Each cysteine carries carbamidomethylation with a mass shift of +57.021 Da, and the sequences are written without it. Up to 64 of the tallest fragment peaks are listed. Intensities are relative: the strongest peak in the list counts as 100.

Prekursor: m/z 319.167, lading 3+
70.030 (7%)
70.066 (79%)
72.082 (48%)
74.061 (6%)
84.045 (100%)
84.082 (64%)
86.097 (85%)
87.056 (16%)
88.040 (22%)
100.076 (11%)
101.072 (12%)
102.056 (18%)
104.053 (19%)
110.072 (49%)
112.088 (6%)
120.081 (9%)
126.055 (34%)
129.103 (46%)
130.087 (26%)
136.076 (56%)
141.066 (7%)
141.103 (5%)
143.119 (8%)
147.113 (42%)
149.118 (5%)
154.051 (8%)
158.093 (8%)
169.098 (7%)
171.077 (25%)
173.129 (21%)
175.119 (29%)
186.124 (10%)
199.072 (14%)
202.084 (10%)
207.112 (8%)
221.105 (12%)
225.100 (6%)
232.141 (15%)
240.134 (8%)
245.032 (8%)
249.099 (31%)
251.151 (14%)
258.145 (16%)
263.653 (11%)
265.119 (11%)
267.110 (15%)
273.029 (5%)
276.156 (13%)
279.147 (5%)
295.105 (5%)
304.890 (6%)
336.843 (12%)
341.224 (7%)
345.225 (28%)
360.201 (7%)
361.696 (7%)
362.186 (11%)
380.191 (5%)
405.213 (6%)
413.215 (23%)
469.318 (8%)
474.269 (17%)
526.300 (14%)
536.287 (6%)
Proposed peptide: ESNVLHEK - 98%
Molecular formula: C40H66N12O15
Theoretical neutral mass: 954.4771 Da
Share of listed intensity explained: 50%
Bond coverage: 4 of 7
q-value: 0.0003
Protein: Golgi-resident adenosine 3',5'-bisphosphate 3'-phosphatase (BPNT2, Q9NX62)
Protein positions: 86-93
Species: Homo sapiens
Precursor neutral mass: 954.479 Da
Residues whose order the peaks leave open: E1-V4
Interpreted peaks:
70.030 (7%) = unknown
70.066 (79%) = unknown
72.082 (48%) = Imm-V
74.061 (6%) = y1++
84.045 (100%) = Imm-E-H2O
84.082 (64%) = Imm-K-NH3
86.097 (85%) = Imm-L/I
87.056 (16%) = Imm-N
88.040 (22%) = unknown
100.076 (11%) = unknown
101.072 (12%) = unknown
102.056 (18%) = a1
104.053 (19%) = unknown
110.072 (49%) = Imm-H
112.088 (6%) = unknown
120.081 (9%) = unknown
126.055 (34%) = unknown
129.103 (46%) = y1-H2O
130.087 (26%) = y1-NH3
136.076 (56%) = unknown
141.066 (7%) = unknown
141.103 (5%) = unknown
143.119 (8%) = unknown
147.113 (42%) = y1
149.118 (5%) = unknown
154.051 (8%) = unknown
158.093 (8%) = unknown
169.098 (7%) = unknown
171.077 (25%) = unknown
173.129 (21%) = unknown
175.119 (29%) = unknown
186.124 (10%) = unknown
199.072 (14%) = b2-H2O
202.084 (10%) = unknown
207.112 (8%) = y3++
221.105 (12%) = unknown
225.100 (6%) = unknown
232.141 (15%) = unknown
240.134 (8%) = unknown
245.032 (8%) = unknown
249.099 (31%) = unknown
251.151 (14%) = unknown
258.145 (16%) = y2-H2O
263.653 (11%) = y4++
265.119 (11%) = unknown
267.110 (15%) = unknown
273.029 (5%) = unknown
276.156 (13%) = y2
279.147 (5%) = unknown
295.105 (5%) = unknown
304.890 (6%) = unknown
336.843 (12%) = unknown
341.224 (7%) = unknown
345.225 (28%) = unknown
360.201 (7%) = unknown
361.696 (7%) = y6-NH3++
362.186 (11%) = internal LHE-H2O
380.191 (5%) = internal LHE
405.213 (6%) = y7-NH3++
413.215 (23%) = y3
469.318 (8%) = unknown
474.269 (17%) = unknown
526.300 (14%) = y4
536.287 (6%) = unknown

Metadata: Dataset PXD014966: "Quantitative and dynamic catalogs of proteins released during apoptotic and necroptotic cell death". Sample: Homo sapiens. Urea denaturation and sonication, DTT reduction, iodoacetamide alkylation, LysC/trypsin overnight digestion, C18 StageTip cleanup; label-free LC-MS/MS on Orbitrap instruments. Sample conditions: time: 3 h; method: label-free. Digested with trypsin. Ion dissociation was performed by HCD.